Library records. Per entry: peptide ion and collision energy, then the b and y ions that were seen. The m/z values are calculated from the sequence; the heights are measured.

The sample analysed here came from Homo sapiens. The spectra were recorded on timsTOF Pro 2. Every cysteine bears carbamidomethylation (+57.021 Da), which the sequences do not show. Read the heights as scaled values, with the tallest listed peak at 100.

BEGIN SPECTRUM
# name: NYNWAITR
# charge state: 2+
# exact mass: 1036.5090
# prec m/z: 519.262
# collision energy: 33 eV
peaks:
mz 276.167 intensity 33 id y2+
mz 389.251 intensity 69 id y3+
mz 460.288 intensity 100 id y4+
mz 578.236 intensity 11 id b4+
mz 646.367 intensity 37 id y5+
mz 760.410 intensity 82 id y6+
mz 923.473 intensity 30 id y7+
END SPECTRUM

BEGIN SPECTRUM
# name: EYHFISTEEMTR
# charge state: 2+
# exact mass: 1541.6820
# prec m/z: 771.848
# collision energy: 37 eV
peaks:
mz 430.172 intensity 100 id b3+
mz 536.250 intensity 42 id y4+
mz 577.241 intensity 42 id b4+
mz 665.292 intensity 46 id y5+
mz 690.325 intensity 44 id b5+
mz 766.340 intensity 16 id y6+
mz 777.357 intensity 21 id b6+
mz 853.372 intensity 50 id y7+
mz 966.456 intensity 41 id y8+
mz 1113.525 intensity 55 id y9+
mz 1250.583 intensity 40 id y10+
END SPECTRUM

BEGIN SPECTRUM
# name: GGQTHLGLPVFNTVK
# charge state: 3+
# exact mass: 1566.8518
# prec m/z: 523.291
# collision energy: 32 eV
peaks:
mz 246.181 intensity 68 id y2+
mz 347.229 intensity 46 id y3+
mz 402.734 intensity 89 id y7++
mz 461.272 intensity 62 id y4+
mz 481.215 intensity 59 id b5+
mz 594.299 intensity 51 id b6+
mz 608.340 intensity 41 id y5+
mz 651.321 intensity 76 id b7+
mz 707.409 intensity 100 id y6+
mz 764.405 intensity 71 id b8+
mz 804.461 intensity 89 id y7+
mz 974.567 intensity 40 id y9+
END SPECTRUM

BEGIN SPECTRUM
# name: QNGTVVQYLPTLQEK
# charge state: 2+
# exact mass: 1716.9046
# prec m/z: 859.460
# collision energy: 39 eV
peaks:
mz 500.246 intensity 51 id b5+
mz 715.398 intensity 40 id y6+
mz 727.373 intensity 68 id b7+
mz 828.483 intensity 45 id y7+
mz 991.546 intensity 100 id y8+
mz 1119.604 intensity 52 id y9+
mz 1218.673 intensity 19 id y10+
mz 1317.741 intensity 51 id y11+
mz 1475.810 intensity 39 id y13+
END SPECTRUM

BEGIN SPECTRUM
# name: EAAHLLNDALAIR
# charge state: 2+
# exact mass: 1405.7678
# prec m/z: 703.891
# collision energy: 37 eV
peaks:
mz 409.183 intensity 41 id b4+
mz 472.324 intensity 29 id y4+
mz 522.267 intensity 64 id b5+
mz 543.361 intensity 9 id y5+
mz 635.351 intensity 100 id b6+
mz 658.388 intensity 24 id y6+
mz 772.431 intensity 47 id y7+
mz 864.421 intensity 53 id b8+
mz 885.515 intensity 93 id y8+
mz 998.599 intensity 44 id y9+
mz 1119.579 intensity 61 id b11+
mz 1135.658 intensity 30 id y10+
END SPECTRUM

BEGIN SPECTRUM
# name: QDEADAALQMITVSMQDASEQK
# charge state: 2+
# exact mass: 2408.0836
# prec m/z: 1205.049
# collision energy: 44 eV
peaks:
mz 677.310 intensity 100 id y6+
mz 805.369 intensity 64 id y7+
mz 936.409 intensity 62 id y8+
mz 1073.457 intensity 75 id b10+
mz 1336.641 intensity 25 id y12+
mz 1386.657 intensity 21 id b13+
END SPECTRUM

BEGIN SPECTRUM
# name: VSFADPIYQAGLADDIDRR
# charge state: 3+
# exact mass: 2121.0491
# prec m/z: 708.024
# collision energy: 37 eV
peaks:
mz 515.767 intensity 84 id y9++
mz 559.331 intensity 52 id y4+
mz 696.847 intensity 57 id y12++
mz 801.915 intensity 51 id y14++
mz 860.422 intensity 49 id y7+
mz 894.947 intensity 52 id y16++
mz 968.482 intensity 100 id y17++
mz 1011.998 intensity 45 id y18++
mz 1101.565 intensity 42 id y10+
END SPECTRUM

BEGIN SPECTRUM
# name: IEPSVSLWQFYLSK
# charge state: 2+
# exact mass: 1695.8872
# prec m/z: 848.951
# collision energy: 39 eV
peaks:
mz 347.229 intensity 53 id y3+
mz 526.287 intensity 48 id b5+
mz 613.319 intensity 39 id b6+
mz 657.361 intensity 100 id y5+
mz 971.499 intensity 24 id y7+
mz 1084.583 intensity 12 id y8+
mz 1171.615 intensity 56 id y9+
mz 1270.683 intensity 48 id y10+
mz 1357.715 intensity 43 id y11+
mz 1454.768 intensity 32 id y12+
END SPECTRUM

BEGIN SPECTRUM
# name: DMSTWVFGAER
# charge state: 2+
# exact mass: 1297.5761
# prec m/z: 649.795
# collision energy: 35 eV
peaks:
mz 247.075 intensity 42 id b2+
mz 304.162 intensity 40 id y2+
mz 375.199 intensity 20 id y3+
mz 432.220 intensity 32 id y4+
mz 435.154 intensity 47 id b4+
mz 579.289 intensity 87 id y5+
mz 621.234 intensity 26 id b5+
mz 678.357 intensity 100 id y6+
mz 864.436 intensity 34 id y7+
mz 965.484 intensity 54 id y8+
mz 1052.516 intensity 91 id y9+
END SPECTRUM